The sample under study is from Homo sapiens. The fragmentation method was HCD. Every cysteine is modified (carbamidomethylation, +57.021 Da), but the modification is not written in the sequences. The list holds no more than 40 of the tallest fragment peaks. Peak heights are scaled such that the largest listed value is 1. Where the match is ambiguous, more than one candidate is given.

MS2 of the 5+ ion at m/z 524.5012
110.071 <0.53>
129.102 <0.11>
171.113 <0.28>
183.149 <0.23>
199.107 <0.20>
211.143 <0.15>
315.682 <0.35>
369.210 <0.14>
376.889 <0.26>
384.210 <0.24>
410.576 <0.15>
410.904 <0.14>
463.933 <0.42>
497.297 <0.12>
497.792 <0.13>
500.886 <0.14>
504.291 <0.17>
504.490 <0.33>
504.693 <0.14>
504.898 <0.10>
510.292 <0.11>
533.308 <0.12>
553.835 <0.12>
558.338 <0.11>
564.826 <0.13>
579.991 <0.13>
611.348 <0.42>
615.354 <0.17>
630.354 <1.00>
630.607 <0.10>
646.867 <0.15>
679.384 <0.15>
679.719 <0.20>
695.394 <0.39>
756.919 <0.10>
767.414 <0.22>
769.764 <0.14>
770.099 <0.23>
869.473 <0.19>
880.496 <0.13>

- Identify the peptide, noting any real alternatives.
  TPLSALGLKPHNPADILLHPTGVTR
Reliability: 0.99

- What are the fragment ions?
  110.071: immonium H
171.113: a2
183.149: int PL-CO
199.107: b2
211.143: int PL
315.682: y6(2+)
369.210: int PLSA
384.210: y7(2+)
410.576: b12(3+)
463.933: y13(3+)
497.297: y9(2+)
504.291: y24(5+)
504.490: y24(5+) M+1
504.693: y24(5+) M+2
504.898: y24(5+) M+3
510.292: int PADIL
533.308: y5
553.835: y10(2+)
558.338: b11(2+)
579.991: y16(3+)
611.348: y11(2+)
615.354: b12(2+)
630.354: y6
646.867: y12(2+)
679.384: y19(3+)
679.719: y19(3+) M+1
695.394: y13(2+)
756.919: b15(2+)
767.414: y7
769.764: y22(3+)
770.099: y22(3+) M+1
869.473: y16(2+)
880.496: y8